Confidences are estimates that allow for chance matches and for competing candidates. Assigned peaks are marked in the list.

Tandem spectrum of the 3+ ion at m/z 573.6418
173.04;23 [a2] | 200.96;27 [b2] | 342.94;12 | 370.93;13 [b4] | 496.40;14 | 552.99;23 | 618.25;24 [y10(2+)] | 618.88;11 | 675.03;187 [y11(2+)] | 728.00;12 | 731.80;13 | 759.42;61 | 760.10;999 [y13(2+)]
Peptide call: TVGIIEDNKVDQIM[Oxidation]K (fairly confident)
Molecular formula: C73H127N19O26S; Precursor error: +6.7 ppm; Bonds covered: 3 of 14; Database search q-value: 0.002; Protein: Aldehyde-alcohol dehydrogenase (C8U37_1337, A0A2T5I843); Protein's organism: Trichococcus patagoniensis; Precursor neutral mass: 1717.904 Da

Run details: Organism(s): Trichococcus patagoniensis. The study examines cold adaptation in the psychrotolerant bacterium Trichococcus patagoniensis, which grows best at 30 °C but can grow below 0 °C and produces exopolysaccharide in the cold. Proteomes of cells grown at 0 °C and 30 °C were compared in quadruplicate cultures. Each sample was split into 4 gel slices, and the exopolysaccharide was characterised. The sample: strain: DSM 18806T; material: cells; treatment: growth at 0 °C; extract: French press lysate, in-gel tryptic digest; fraction: gel slice a. Protease for the digest: trypsin. Instrument used: LTQ Orbitrap. Fragmentation used: CID. Fragments were measured at unit resolution, so match them within 0.5 m/z.